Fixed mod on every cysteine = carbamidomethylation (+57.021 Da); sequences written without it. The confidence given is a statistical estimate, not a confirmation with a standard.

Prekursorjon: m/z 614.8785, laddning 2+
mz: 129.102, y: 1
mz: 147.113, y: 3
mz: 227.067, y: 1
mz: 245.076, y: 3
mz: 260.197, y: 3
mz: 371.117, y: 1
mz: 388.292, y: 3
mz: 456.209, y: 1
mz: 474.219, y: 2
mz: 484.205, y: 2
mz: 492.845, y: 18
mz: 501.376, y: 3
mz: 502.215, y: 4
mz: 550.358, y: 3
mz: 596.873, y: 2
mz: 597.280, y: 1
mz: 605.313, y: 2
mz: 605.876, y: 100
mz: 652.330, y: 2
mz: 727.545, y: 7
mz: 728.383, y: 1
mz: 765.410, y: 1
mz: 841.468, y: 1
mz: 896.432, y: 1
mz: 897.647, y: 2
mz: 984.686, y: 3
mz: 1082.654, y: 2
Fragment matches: y1 147.113; y2 260.197; y3 388.292; y4 501.376; y6 727.545; y8 897.647; y9 984.686; y9++ 492.845; y10++ 550.358; b2 245.076; b5 502.215; b7 728.383; b8 841.468; b10 1082.654; y1-H2O 129.102; b2-H2O 227.067; b4-H2O 371.117; b5-H2O 484.205; a5 474.219; p-H2O++ 605.876
Assignment: EDSGLILLKLK, 99%
Theoretical neutral mass: 1227.7438 Da
Precursor mass error: -1.1 ppm
Intensity explained: 94%
Cleavages seen: 8 of 10
Measured neutral mass: 1227.742 Da
Stretches of unproven order: G4-L5

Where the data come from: Fragmentation mode: HCD. These are synthetic peptides, not a digest.